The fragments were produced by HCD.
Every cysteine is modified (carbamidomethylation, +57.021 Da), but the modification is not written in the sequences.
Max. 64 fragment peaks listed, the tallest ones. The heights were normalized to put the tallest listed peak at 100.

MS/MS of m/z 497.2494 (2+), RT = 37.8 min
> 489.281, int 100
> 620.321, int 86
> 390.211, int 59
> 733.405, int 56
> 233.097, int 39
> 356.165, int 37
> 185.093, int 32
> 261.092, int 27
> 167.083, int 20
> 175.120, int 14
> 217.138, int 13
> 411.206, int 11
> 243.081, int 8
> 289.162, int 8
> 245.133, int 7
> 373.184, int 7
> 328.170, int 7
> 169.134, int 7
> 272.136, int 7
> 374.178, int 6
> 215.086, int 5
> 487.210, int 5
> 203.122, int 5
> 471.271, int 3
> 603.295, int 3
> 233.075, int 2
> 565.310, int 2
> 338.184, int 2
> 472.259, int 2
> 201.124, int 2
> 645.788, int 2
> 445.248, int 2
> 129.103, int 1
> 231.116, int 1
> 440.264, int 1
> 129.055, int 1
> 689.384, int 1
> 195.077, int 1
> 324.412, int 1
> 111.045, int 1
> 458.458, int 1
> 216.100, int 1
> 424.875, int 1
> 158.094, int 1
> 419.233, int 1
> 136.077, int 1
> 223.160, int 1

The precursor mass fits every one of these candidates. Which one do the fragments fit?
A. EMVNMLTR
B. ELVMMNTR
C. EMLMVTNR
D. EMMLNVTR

C, namely EMLMVTNR.

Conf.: 0.99
Ion assignments:
158.094,y1-NH3
175.120,y1
201.124,internal VT
203.122,internal MV-CO
216.100,internal TN
217.138,internal ML-CO
231.116,internal MV
233.097,a2
243.081,b2-H2O
245.133,internal ML
261.092,b2
272.136,y2-NH3
289.162,y2
356.165,b3-H2O
373.184,y3-NH3
374.178,b3
390.211,y3
445.248,internal LMVT
471.271,y4-H2O
472.259,y4-NH3
487.210,b4-H2O
489.281,y4
603.295,y5-NH3
620.321,y5
733.405,y6